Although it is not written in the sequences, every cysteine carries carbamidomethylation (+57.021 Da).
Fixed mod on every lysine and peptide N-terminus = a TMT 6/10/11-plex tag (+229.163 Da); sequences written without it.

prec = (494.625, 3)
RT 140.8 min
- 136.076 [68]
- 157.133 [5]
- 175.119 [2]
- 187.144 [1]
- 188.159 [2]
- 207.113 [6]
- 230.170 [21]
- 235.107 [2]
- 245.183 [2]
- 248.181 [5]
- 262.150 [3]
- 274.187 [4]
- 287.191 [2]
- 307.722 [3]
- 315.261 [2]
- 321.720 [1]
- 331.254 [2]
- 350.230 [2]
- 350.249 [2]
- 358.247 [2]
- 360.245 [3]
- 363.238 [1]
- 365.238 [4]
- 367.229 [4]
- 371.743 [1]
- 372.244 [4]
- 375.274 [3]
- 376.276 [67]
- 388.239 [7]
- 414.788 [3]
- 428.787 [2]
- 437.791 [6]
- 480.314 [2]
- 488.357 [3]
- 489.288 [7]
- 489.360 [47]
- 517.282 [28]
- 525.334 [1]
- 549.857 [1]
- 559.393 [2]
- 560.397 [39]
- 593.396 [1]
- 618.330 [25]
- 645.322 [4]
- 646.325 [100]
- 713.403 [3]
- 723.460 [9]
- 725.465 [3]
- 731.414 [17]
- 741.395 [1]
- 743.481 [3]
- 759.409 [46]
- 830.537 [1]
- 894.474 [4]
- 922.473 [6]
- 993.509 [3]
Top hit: GTEELYAIK
P(correct): 99%
Cleavages seen: 8 of 8 | Species: Homo sapiens | Residues whose order the peaks leave open: none
Peaks accounted for:
m/z 646.325: b4
m/z 136.076: Imm-Y
m/z 376.276: y1
m/z 489.360: y2
m/z 759.409: b5
m/z 560.397: y3
m/z 517.282: b3
m/z 618.330: a4
m/z 230.170: tag ion
m/z 731.414: a5
m/z 723.460: y4
m/z 388.239: b2
m/z 489.288: a3
m/z 922.473: b6
m/z 207.113: internal-YA-28
m/z 894.474: a6
m/z 993.509: b7
m/z 360.245: a2
m/z 235.107: internal-YA
m/z 287.191: b1
m/z 245.183: y2^2
m/z 741.395: b5-18

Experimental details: In terms of species, the sample is from Homo sapiens. Recorded for this sample: material: lung tissue; clinical group: never-smoker lung adenocarcinoma without EGFR or ALK alteration; extract: tryptic peptides, high-pH reversed-phase fraction, global proteome; fraction: 13. Proteins were digested with trypsin. Acquisition: HCD on Q Exactive.